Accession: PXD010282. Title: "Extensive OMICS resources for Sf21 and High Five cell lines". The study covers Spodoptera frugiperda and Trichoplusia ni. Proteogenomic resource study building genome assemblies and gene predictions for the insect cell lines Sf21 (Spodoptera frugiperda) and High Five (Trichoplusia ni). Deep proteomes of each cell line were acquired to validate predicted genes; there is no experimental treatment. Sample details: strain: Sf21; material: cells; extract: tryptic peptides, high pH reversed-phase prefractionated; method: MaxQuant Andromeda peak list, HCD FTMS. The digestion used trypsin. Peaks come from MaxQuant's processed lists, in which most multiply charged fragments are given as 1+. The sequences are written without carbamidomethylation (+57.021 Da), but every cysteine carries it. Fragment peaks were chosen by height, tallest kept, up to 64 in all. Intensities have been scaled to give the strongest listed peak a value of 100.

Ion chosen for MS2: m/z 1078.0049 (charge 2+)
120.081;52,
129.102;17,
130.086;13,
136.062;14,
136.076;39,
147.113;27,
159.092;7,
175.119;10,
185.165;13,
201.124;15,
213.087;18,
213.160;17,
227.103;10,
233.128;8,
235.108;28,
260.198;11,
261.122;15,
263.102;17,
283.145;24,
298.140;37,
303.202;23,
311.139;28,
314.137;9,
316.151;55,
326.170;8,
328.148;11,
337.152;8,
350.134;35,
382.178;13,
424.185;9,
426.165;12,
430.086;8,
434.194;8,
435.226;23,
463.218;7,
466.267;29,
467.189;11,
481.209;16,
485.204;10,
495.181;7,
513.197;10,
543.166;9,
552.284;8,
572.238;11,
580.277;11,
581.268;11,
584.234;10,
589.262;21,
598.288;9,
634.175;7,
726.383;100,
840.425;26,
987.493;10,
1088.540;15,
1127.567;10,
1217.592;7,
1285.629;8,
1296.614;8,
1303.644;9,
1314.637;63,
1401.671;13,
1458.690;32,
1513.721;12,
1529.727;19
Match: LSDFYAGSPETFNPYYGVK [0.99]
Elemental formula: C102H139N21O31
Monoisotopic mass: 2153.9946 Da
Precursor error: +0.3 ppm
Matched intensity: 77%
Bond coverage: 15 of 18
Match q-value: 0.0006
Labelled peaks:
147.11,y1
303.20,y3
466.27,y4
726.38,y6
840.43,y7
987.49,y8
1088.54,y9
1217.59,y10
1314.64,y11
1401.67,y12
1458.69,y13
1529.73,y14
201.12,b2
316.15,b3
463.22,b4
129.10,y1-H2O
130.09,y1-NH3
298.14,b3-H2O
435.23,a4
227.10,int(PE)
233.13,int(PY-CO)
235.11,int(YA)
261.12,int(PY)
263.10,int(DF)
283.15,int(FY-CO)
311.14,int(FY)
314.14,int(SPE)
328.15,int(PET)
350.13,int(SDF)
382.18,int(FYA)
424.19,int(PYY)
426.17,int(DFY)
481.21,int(PYYG)
513.20,int(SDFY)
580.28,int(PYYGV)
589.26,int(PETFN)
120.08,Imm-F
136.08,Imm-Y